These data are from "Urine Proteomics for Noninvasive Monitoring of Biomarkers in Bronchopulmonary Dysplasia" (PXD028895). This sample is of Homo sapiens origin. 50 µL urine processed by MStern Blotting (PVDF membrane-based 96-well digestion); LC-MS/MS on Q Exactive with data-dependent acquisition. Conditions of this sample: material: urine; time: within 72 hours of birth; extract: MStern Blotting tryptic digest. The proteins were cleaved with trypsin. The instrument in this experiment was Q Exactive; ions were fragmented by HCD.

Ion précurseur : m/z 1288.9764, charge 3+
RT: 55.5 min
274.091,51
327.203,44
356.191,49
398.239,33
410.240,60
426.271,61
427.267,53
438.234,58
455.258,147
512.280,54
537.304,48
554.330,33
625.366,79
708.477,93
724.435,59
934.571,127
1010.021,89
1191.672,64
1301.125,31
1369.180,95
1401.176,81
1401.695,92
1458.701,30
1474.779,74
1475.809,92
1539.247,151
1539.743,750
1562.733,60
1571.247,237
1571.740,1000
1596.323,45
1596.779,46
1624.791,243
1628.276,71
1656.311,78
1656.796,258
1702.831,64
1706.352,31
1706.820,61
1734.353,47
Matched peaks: 708.48 [y6] | 934.57 [y8 +PE] | 1191.67 [y10 +QE] | 1474.78 [y13 +PGE] | 1010.02 [y18^2+] | 1571.25 [y28^2+] | 1656.31 [y30^2+ +GI] | 1734.35 [y32^2+ +GV] | 398.24 [b4] | 455.26 [b5 +G] | 554.33 [b6 +V] | 724.44 [b8 +GI] | 1539.25 [y28-CH4SO^2+] | 1562.73 [y28-NH3^2+] | 438.23 [b5-NH3] | 537.30 [b6-NH3] | 427.27 [a5] | 327.20 [int GVGI] | 356.19 [int VAQG]
Likeliest peptide: VVAQGVGIPEDSIFTM(+15.99)ADRGECVPGEQEPEPILIPR
Confidence: moderate
Next best: VVAQGVGIP(+15.99)EDSIFTMADRGECVPGEQEPEPILIPR, very low